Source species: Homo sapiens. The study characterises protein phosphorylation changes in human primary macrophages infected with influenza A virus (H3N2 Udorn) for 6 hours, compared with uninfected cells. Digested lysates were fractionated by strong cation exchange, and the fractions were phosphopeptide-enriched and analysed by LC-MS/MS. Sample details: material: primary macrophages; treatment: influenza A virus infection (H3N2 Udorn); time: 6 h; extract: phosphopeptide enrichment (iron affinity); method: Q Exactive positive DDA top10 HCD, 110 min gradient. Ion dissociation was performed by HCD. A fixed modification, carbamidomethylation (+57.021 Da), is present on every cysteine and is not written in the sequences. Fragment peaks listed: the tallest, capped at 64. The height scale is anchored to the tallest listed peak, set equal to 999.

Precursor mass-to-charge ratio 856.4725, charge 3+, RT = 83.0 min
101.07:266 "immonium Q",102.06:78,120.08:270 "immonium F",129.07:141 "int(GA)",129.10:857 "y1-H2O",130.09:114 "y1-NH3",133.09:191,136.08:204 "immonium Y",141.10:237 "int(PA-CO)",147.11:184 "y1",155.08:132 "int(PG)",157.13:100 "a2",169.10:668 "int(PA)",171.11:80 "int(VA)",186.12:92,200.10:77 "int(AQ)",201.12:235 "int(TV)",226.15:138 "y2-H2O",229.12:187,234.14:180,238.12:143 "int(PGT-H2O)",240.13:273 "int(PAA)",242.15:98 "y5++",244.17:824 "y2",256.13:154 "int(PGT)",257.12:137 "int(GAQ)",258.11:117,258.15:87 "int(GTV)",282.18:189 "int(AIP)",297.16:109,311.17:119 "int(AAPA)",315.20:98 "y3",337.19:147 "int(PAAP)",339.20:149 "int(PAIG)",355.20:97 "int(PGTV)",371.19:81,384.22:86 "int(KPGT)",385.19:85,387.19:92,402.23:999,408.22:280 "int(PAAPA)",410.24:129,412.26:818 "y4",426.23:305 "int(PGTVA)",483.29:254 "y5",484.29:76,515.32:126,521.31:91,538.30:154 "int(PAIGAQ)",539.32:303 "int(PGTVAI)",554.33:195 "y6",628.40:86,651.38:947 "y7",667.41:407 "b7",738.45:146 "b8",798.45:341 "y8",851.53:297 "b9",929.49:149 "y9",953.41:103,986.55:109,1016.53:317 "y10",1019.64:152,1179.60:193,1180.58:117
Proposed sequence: AIKPGTVAIPAIGAQYSMFPAAPAPK
How sure: very high
Molecular formula: C120H191N29O31S
Calculated mass: 2566.3982 Da
Share of listed intensity explained: 77%
Taxon: Homo sapiens
Precursor neutral mass: 2566.396 Da